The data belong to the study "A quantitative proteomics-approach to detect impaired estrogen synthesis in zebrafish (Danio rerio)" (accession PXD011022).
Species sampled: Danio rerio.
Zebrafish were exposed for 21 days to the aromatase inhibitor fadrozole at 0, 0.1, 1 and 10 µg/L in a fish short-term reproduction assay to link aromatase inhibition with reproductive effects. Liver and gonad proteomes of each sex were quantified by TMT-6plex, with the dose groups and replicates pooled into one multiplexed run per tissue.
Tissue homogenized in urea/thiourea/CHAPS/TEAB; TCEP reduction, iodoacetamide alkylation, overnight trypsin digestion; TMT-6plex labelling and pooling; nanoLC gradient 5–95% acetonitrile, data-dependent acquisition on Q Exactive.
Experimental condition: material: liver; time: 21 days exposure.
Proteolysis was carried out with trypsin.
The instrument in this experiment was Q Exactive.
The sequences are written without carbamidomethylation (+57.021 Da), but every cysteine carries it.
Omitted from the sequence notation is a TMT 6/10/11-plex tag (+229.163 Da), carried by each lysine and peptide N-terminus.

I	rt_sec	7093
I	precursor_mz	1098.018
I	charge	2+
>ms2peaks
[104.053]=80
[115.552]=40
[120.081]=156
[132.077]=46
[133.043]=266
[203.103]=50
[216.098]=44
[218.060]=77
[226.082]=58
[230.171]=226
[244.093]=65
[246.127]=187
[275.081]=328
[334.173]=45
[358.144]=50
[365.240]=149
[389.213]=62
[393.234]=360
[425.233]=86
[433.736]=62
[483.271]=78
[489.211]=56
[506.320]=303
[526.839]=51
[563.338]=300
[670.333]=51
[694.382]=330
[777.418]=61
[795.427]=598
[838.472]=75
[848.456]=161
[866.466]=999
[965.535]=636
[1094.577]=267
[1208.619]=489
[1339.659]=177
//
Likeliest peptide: YIGMTAVENMFTTGGCLT
Estimated probability: 99%
Chemical formula: C92[13C]4H152N21[15N]O30S3
Monoisotopic mass: 2194.0311 Da
Matched intensity: 89%
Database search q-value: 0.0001
Order not fixed by the main ion series: F11-T18
Annotation: 393.234 b1 +Y, 506.320 b2 +I, 563.338 b3 +G, 694.382 b4 +M, 795.427 b5 +T, 866.466 b6 +A, 965.535 b7 +V, 1094.577 b8 +E, 1208.619 b9 +N, 1339.659 b10 +M, 489.211 y5-18, 777.418 b5-18, 848.456 b6-18, 365.240 a1, 838.472 a6, 203.103 TT internal, 216.098 TGG internal, 218.060 GC internal, 226.082 EN-18 internal, 244.093 EN internal, 275.081 GGC internal, 104.053 immonium M, 120.081 immonium F, 133.043 immonium C(cam), 230.171 cleaved tag